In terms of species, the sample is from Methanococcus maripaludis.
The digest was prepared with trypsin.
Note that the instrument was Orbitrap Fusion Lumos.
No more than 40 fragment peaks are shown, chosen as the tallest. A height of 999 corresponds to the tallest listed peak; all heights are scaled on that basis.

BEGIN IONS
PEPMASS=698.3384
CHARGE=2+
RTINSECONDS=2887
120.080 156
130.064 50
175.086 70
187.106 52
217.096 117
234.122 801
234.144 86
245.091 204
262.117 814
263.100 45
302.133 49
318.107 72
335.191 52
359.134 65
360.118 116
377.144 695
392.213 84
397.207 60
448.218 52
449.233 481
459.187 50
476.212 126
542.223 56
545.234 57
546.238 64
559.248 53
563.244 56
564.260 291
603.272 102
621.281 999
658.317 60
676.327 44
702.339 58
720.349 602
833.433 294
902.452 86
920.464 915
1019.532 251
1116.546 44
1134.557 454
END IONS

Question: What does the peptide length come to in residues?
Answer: Residues: 14.

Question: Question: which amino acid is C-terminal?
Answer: Lysine [K].

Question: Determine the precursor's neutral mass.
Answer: Taking the proton mass 1.00728 off the m/z and then multiplying by 2 gives 1394.662 Da.

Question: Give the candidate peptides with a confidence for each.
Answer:
#1 NFDVSLVGN[Deamidated]GGTSK: 99%

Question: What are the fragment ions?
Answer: 120.080 [imm. F] | 187.106 [int. VS] | 234.122 [a2] | 234.144 [y2] | 245.091 [b2-NH3] | 262.117 [b2] | 263.100 [int. FD] | 302.133 [int. DVS] | 335.191 [y3] | 359.134 [b3-H2O] | 360.118 [b3-NH3] | 377.144 [b3] | 392.213 [y4] | 448.218 [a4] | 449.233 [y5] | 459.187 [b4-NH3] | 476.212 [b4] | 545.234 [b5-H2O] | 563.244 [b5] | 564.260 [y6] | 603.272 [y7-H2O] | 621.281 [y7] | 658.317 [b6-H2O] | 676.327 [b6] | 702.339 [y8-H2O] | 720.349 [y8] | 833.433 [y9] | 902.452 [y10-H2O] | 920.464 [y10] | 1019.532 [y11] | 1116.546 [y12-H2O] | 1134.557 [y12]